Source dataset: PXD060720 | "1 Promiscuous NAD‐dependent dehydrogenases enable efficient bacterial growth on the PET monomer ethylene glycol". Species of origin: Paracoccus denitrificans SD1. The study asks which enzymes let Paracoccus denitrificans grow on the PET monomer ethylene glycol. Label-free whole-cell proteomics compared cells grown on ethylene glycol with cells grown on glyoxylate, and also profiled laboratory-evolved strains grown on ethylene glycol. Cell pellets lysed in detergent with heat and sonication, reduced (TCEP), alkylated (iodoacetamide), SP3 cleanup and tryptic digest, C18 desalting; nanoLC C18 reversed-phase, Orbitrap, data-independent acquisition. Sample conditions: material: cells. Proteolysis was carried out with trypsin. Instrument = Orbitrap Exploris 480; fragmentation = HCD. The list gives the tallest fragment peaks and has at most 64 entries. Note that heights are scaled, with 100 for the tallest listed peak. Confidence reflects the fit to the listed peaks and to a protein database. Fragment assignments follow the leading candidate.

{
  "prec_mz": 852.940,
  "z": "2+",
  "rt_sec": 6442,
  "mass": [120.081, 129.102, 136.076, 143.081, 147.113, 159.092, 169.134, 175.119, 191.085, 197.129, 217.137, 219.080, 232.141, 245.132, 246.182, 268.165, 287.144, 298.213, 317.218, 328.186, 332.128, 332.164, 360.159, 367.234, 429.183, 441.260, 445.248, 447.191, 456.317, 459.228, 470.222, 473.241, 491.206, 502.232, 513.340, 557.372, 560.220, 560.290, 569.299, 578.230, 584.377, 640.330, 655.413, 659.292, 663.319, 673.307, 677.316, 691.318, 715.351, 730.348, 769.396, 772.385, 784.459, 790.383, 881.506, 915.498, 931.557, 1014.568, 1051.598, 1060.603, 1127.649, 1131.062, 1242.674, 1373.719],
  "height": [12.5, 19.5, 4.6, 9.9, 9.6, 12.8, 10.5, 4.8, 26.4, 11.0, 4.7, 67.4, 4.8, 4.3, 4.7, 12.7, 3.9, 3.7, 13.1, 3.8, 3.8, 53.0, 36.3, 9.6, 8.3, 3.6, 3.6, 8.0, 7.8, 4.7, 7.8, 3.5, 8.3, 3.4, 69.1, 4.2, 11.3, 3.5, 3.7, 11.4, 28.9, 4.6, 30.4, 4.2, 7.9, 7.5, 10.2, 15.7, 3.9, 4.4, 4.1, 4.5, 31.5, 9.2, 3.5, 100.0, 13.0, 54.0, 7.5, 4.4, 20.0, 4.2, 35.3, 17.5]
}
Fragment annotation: {"147.113": "y1", "246.182": "y2", "317.218": "y3", "513.340": "y5", "584.377": "y6", "655.413": "y7", "784.459": "y8", "915.498": "y9", "1014.568": "y10", "1127.649": "y11", "1242.674": "y12", "1373.719": "y13", "219.080": "b2", "332.164": "b3", "578.230": "b5", "691.318": "b6", "790.383": "b7", "129.102": "y1-H2O", "560.220": "b5-H2O", "673.307": "b6-H2O", "191.085": "a2", "663.319": "a6", "143.081": "int AA", "169.134": "int PV-CO", "197.129": "int PV", "217.137": "int ML-CO", "245.132": "int ML", "268.165": "int APV", "328.186": "int DLV", "332.128": "int MEA", "360.159": "int LMD", "367.234": "int PVAV", "459.228": "int MDLV", "473.241": "int LMDL"}
Hits:
1. SMLMDLVMEAAPVAVK 99%
Modifications: none; Molecular formula: C74H129N17O22S3; Monoisotopic mass: 1703.8660 Da; Explained intensity: 81%; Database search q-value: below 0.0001; Protein's organism: Paracoccus denitrificans; Precursor neutral mass: 1703.865 Da; Residues whose order the peaks leave open: S1-M2, P12-V13